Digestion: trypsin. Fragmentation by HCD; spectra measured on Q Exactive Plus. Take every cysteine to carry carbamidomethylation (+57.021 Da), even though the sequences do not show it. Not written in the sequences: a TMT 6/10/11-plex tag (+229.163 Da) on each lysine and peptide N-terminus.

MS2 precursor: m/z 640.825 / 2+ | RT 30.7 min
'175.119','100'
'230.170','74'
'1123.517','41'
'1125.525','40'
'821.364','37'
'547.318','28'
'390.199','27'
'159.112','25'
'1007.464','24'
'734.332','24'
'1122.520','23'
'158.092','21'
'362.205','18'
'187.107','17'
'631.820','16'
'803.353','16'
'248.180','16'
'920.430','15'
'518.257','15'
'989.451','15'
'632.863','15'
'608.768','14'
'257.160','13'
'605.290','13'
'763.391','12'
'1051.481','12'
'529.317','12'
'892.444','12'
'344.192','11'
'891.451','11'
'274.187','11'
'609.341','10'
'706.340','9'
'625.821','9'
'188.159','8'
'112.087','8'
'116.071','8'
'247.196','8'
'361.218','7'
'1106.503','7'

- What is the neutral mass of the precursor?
  It is 1279.635 Da, since (m/z − 1.00728) × 2 gives that value.

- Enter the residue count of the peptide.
  A total of 9 residues.

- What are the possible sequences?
  CQSESVSVR
Estimated probability: 99%
Competing matches: none

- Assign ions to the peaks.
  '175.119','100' y1
'230.170','74' tag ion
'1123.517','41' ?
'1125.525','40' ?
'821.364','37' b5
'547.318','28' y5
'390.199','27' b1
'159.112','25' SV-CO internal
'1007.464','24' b7
'734.332','24' b4
'1122.520','23' ?
'158.092','21' y1-NH3
'362.205','18' a1
'187.107','17' SV internal
'631.820','16' prec-H2O^2+
'803.353','16' b5-H2O
'248.180','16' ?
'920.430','15' b6
'518.257','15' b2
'989.451','15' b7-H2O
'632.863','15' ?
'608.768','14' ?
'257.160','13' y2-NH3
'605.290','13' b3
'763.391','12' y7
'1051.481','12' ?
'529.317','12' ?
'892.444','12' ?
'344.192','11' y3-NH3
'891.451','11' y8
'274.187','11' y2
'609.341','10' ?
'706.340','9' a4
'625.821','9' ?
'188.159','8' ?
'112.087','8' immonium R-NH3
'116.071','8' ?
'247.196','8' ?
'361.218','7' y3
'1106.503','7' ?

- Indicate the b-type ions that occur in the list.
  b1, b2, b3, b4, b5, b6 and b7.

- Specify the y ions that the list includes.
  y1, y2, y3, y5, y7 and y8.